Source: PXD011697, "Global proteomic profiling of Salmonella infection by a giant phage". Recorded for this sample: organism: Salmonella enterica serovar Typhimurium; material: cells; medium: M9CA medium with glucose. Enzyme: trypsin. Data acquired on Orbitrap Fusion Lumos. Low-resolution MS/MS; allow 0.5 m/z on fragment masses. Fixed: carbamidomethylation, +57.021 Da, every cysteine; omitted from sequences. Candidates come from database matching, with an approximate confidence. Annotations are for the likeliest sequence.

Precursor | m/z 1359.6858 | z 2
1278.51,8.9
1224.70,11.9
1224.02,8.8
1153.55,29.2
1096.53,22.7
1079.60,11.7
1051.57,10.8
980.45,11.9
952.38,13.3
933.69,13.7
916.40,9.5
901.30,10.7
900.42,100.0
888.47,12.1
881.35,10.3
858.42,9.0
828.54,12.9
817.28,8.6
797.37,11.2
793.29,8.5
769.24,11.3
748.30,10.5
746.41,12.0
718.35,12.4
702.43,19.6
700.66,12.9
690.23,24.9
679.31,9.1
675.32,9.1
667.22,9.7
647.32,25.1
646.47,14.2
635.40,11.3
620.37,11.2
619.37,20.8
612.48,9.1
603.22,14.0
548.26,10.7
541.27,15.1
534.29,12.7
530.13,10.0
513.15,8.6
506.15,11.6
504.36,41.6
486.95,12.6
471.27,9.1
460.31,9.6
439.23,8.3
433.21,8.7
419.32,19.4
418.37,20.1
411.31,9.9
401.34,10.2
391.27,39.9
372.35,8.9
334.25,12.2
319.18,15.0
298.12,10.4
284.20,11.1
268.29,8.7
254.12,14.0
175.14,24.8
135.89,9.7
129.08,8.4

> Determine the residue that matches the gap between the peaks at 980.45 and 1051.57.
The spacing comes out at 71.12. That corresponds to alanine (A), residue mass 71.04.

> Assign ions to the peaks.
| m/z | ion |
|---|---|
| 175.14 | y1 +R |
| 391.27 | y3 +SE |
| 504.36 | y4 +I |
| 619.37 | y5 +D |
| 690.23 | y6 +A |
| 900.42 | y8 +PL |
| 1096.53 | y10 +PV |
| 1153.55 | y11 +G |
| 1224.70 | y12 +A |
| 334.25 | b3 +YAV |
| 506.15 | b5 +TA |
| 881.35 | b8 +M(ox)LD |
| 980.45 | b9 +V |
| 1051.57 | b10 +A |
| 1278.51 | b12 +LN |
| 1079.60 | y10-NH3 |
| 635.40 | b6-H2O |
| 748.30 | b7-H2O |
| 952.38 | a9 |
| 620.37 | y5 iso1 |
| 901.30 | y8 iso1 |

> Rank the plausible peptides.
- YAVTAM(ox)LDVALNSEAGPVPLADISER (confident, 99%)

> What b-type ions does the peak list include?
b3, b5, b8, b9, b10 and b12.